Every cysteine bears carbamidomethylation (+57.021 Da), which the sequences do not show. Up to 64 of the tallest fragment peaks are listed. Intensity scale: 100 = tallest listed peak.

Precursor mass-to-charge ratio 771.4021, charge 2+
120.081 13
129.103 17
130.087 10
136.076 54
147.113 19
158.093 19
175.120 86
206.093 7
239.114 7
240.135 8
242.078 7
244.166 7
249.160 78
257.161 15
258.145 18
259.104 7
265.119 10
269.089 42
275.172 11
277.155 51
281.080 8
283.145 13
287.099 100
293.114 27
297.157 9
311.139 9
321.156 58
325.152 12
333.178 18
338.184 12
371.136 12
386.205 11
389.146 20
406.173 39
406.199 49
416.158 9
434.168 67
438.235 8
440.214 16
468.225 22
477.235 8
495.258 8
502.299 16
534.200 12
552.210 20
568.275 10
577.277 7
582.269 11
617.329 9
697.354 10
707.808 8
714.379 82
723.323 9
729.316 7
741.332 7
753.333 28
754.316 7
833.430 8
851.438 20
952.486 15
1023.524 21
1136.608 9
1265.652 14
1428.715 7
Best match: IYELATHPDVQQK [80%] / LYELATHPDVQQK [15%]
Peak assignments (first sequence):
129.10	y1-H2O+
130.09	y1-NH3+
136.08	imm. Y
147.11	y1+
249.16	a2+
257.16	y2-H2O+
258.15	y2-NH3+
275.17	y2+
277.16	b2+
386.21	y3-NH3+
406.20	b3+
440.21	internal-PDVQ
477.24	internal-YELA
502.30	y4+
568.28	internal-PDVQQ
617.33	y5+
697.35	y6-NH3+
714.38	y6+
833.43	y7-H2O+
851.44	y7+
952.49	y8+
1023.52	y9+
1136.61	y10+
1265.65	y11+
1428.72	y12+

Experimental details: Source species: Homo sapiens. Sample details: clinical group: histologically normal; time: fetal; material: liver; extract: basic reversed-phase peptide fractionation; method: basic reversed-phase fractionation, LTQ Orbitrap Elite; fraction: 05. Fragment ions were generated by HCD.